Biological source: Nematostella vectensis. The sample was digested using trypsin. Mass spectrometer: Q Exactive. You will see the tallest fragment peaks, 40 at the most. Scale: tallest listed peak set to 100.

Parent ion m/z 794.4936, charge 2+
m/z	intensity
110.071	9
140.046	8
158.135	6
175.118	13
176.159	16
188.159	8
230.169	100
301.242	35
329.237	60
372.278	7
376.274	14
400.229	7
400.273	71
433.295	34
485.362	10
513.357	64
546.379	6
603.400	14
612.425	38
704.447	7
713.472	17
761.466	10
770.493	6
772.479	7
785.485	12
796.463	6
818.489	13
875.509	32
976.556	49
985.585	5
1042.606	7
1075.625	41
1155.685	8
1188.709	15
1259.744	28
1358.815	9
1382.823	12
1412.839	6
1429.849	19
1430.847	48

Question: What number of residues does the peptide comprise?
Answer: The peptide has 13 residues.

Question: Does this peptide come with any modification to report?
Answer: Yes. Present: a TMT 6/10/11-plex tag on the N-terminus and a TMT 6/10/11-plex tag on K13.

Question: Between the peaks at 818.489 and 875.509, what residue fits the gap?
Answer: A gap of 57.020 fits glycine (G), residue mass 57.021.

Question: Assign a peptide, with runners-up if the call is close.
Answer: [+229.1629]-VAIVTGGGTGIGK[+229.1629] (near certain, 99%)

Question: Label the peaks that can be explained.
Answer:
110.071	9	none
140.046	8	none
158.135	6	none
175.118	13	none
176.159	16	none
188.159	8	none
230.169	100	tag ion
301.242	35	a1
329.237	60	b1
372.278	7	a2
376.274	14	y1
400.229	7	none
400.273	71	b2
433.295	34	y2
485.362	10	a3
513.357	64	b3
546.379	6	y3
603.400	14	y4
612.425	38	b4
704.447	7	y5
713.472	17	b5
761.466	10	y6
770.493	6	b6
772.479	7	none
785.485	12	p-18^2
796.463	6	none
818.489	13	y7
875.509	32	y8
976.556	49	y9
985.585	5	b9
1042.606	7	b10
1075.625	41	y10
1155.685	8	b11
1188.709	15	y11
1259.744	28	y12
1358.815	9	none
1382.823	12	none
1412.839	6	none
1429.849	19	none
1430.847	48	none